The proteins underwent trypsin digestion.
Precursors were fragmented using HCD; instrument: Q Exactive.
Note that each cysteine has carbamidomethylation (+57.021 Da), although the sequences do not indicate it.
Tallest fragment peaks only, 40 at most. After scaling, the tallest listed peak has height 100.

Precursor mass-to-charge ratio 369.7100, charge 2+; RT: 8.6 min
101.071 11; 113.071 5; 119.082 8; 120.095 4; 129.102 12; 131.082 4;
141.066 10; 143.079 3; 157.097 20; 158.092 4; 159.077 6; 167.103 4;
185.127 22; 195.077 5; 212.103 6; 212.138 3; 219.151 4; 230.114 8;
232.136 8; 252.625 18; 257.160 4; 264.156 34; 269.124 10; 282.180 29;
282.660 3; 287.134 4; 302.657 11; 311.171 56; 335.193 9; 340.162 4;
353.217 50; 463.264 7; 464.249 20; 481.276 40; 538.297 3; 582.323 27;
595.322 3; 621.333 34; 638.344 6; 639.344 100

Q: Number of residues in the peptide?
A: The peptide has 7 residues.

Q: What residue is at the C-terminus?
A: Residue: arginine (R).

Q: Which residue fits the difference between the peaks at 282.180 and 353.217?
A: A residue mass of 71.037, that of alanine (A), matches the observed gap of 71.037.

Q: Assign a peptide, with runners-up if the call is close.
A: {"VGTQAPR(+10.01)": "very strong"}

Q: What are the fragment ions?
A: 101.071 immonium Q | 129.102 a2 | 131.082 int. GT-CO | 141.066 int. GT-H2O | 157.097 b2 | 159.077 int. GT | 185.127 y1 | 212.103 int. TQ-H2O | 230.114 int. TQ | 269.124 int. GTQ-H2O | 282.180 y2 | 282.660 y5-H2O++ | 287.134 int. GTQ | 311.171 y6-H2O++ | 353.217 y3 | 463.264 y4-H2O | 464.249 y4-NH3 | 481.276 y4 | 582.323 y5 | 621.333 y6-H2O | 639.344 y6

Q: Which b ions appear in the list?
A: b2.